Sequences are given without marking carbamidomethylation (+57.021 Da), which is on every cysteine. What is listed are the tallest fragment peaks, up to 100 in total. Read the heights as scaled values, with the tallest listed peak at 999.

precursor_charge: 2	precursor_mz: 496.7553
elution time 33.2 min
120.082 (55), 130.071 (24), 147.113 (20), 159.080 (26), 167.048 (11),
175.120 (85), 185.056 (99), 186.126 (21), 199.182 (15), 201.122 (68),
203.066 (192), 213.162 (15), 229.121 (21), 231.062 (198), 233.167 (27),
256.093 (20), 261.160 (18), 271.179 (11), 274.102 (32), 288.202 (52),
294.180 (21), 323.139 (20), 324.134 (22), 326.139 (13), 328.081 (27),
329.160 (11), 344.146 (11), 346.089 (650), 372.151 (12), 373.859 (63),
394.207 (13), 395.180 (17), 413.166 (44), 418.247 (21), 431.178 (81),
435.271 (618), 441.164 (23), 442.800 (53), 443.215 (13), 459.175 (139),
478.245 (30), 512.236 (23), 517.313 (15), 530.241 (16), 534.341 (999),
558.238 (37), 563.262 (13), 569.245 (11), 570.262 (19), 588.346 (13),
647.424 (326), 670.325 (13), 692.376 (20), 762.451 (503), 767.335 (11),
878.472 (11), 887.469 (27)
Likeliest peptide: DDDLVFIR
Match confidence: 99%
Also possible: none found
Precursor error: -1.4 ppm
Share of listed intensity explained: 83%
Bonds covered: 6 of 7
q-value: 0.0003
Protein's organism: Cucumis melo
Measured neutral mass: 991.496 Da
Ion assignments: 534.341 y4, 346.089 b3, 435.271 y3, 762.451 y6, 647.424 y5, 231.062 b2, 203.066 a2, 459.175 b4, 175.120 y1, 431.178 a4, 120.082 Imm-F, 288.202 y2, 558.238 b5, 328.081 b3-H2O, 233.167 int(FI-CO), 441.164 b4-H2O, 418.247 y3-NH3, 261.160 int(FI), 213.162 int(LV), 517.313 y4-NH3, 443.215 int(DDLV), 271.179 y2-NH3, 344.146 int(DDL)

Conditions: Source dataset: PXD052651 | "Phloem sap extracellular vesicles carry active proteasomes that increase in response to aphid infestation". Origin (species): Cucumis melo var. momordica. The study characterises the proteome of extracellular vesicles isolated from melon phloem sap and asks how it changes in response to aphid infestation. Vesicle samples from aphid-infested and non-infested plants were analysed; each run holds two pooled samples, with two runs per condition. Experimental condition: material: phloem sap extracellular vesicles. The protease used was trypsin. Measurements were performed with TripleTOF 5600 as the instrument.